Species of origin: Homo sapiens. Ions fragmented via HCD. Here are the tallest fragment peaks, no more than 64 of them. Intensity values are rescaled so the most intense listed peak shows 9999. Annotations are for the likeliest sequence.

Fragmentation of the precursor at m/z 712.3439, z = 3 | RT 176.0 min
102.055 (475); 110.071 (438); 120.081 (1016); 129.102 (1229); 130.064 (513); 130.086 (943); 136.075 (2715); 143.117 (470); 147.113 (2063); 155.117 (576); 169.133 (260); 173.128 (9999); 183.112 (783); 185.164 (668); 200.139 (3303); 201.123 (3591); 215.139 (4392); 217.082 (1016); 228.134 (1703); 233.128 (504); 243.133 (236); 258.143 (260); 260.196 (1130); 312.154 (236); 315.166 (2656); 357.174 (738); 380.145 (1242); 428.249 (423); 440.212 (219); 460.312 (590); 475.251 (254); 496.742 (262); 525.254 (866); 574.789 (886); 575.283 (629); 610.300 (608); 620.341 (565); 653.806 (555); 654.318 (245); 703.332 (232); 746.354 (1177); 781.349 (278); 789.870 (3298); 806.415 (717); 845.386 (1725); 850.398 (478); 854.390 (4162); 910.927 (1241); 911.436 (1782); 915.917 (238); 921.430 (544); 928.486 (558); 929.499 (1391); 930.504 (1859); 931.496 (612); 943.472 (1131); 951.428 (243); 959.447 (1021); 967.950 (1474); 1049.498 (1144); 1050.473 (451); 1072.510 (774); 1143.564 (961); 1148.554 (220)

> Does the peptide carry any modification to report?
Yes, the peptide has carbamidomethylation on C14.

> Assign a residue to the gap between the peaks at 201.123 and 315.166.
The difference is 114.043, which corresponds to asparagine (N), residue mass 114.043.

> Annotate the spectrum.
mz,ion
147.11,y1 +K
260.20,y2 +L
460.31,y4 +SL
620.34,y5 +C[Carbamidomethyl]
806.42,y6 +W
943.47,y7 +H
1072.51,y8 +E
1143.56,y9 +A
653.81,y10(2+) +Y
746.35,y12(2+) +AN
789.87,y13(2+) +S
854.39,y14(2+) +E
910.93,y15(2+) +I
967.95,y16(2+) +N
201.12,b2 +SL
315.17,b3 +N
428.25,b4 +I
129.10,y1-H2O
130.09,y1-NH3
781.35,y13-NH3(2+)
845.39,y14-H2O(2+)
959.45,y16-NH3(2+)
183.11,b2-H2O
173.13,a2
200.14,internal LN-CO
215.14,internal IE-CO
217.08,internal ES
228.13,internal LN
243.13,internal IE
357.17,internal NIE
102.06,imm E
110.07,imm H
136.08,imm Y
911.44,y15(2+) iso1

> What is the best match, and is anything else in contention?
SLNIESANYAEHWC[Carbamidomethyl]SLLK (prob. 99%)

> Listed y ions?
y1, y2, y4, y5, y6, y7, y8, y9, y10, y12, y13, y14, y15 and y16.

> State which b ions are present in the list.
b2, b3 and b4.